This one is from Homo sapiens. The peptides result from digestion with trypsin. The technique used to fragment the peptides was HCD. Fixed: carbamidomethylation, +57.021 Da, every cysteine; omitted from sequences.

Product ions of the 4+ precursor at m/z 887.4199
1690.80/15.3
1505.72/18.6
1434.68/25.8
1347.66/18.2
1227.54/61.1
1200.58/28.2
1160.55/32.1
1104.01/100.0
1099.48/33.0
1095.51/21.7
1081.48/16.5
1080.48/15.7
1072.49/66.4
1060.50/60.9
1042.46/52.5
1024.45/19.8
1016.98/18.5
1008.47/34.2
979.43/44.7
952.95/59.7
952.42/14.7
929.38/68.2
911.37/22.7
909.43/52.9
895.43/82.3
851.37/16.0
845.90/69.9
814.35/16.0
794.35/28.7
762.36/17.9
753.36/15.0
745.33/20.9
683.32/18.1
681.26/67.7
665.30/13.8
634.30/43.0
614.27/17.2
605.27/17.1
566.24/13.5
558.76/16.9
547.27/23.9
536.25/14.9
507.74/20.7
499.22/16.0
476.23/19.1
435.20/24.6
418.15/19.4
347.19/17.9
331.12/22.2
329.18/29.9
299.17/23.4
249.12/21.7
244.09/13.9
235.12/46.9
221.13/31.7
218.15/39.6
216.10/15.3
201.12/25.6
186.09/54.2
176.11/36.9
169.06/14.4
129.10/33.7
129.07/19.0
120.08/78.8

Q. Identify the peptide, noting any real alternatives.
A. {"FTPHAEMDLGQLSSQDVGQASFKYFQSAEEAK": 0.90}

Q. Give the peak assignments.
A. 218.15 = y2 +AK | 347.19 = y3 +E | 476.23 = y4 +E | 547.27 = y5 +A | 634.30 = y6 +S | 762.36 = y7 +Q | 909.43 = y8 +F | 1072.49 = y9 +Y | 1200.58 = y10 +K | 1347.66 = y11 +F | 1434.68 = y12 +S | 1505.72 = y13 +A | 753.36 = y13^2+ | 1690.80 = y15 +GQ | 845.90 = y15^2+ | 895.43 = y16^2+ +V | 952.95 = y17^2+ +D | 1016.98 = y18^2+ +Q | 1060.50 = y19^2+ +S | 1104.01 = y20^2+ +S | 1160.55 = y21^2+ +L | 249.12 = b2 +FT | 683.32 = b6 | 814.35 = b7 +M | 929.38 = b8 +D | 1042.46 = b9 +L | 1099.48 = b10 +G | 1227.54 = b11 +Q | 614.27 = b11^2+ | 129.10 = y1-H2O | 201.12 = y2-NH3 | 329.18 = y3-H2O | 745.33 = y7-NH3 | 1008.47 = y18-NH3^2+ | 1095.51 = y20-NH3^2+ | 665.30 = b6-H2O | 911.37 = b8-H2O | 1024.45 = b9-H2O | 1081.48 = b10-H2O | 605.27 = b11-H2O^2+ | 221.13 = a2 | 186.09 = internal GQ | 216.10 = internal SQ | 235.12 = internal PH | 244.09 = internal QD | 299.17 = internal LGQ | 331.12 = internal SQD | 418.15 = internal SSQD | 435.20 = internal PHAE | 566.24 = internal PHAEM | 681.26 = internal PHAEMD | 120.08 = imm(F)

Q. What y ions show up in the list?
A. y2, y3, y4, y5, y6, y7, y8, y9, y10, y11, y12, y13, y15, y16, y17, y18, y19, y20 and y21.

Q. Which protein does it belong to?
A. tRNA (adenine(37)-N6)-methyltransferase (TRMO, Q9BU70), residues 341 to 372.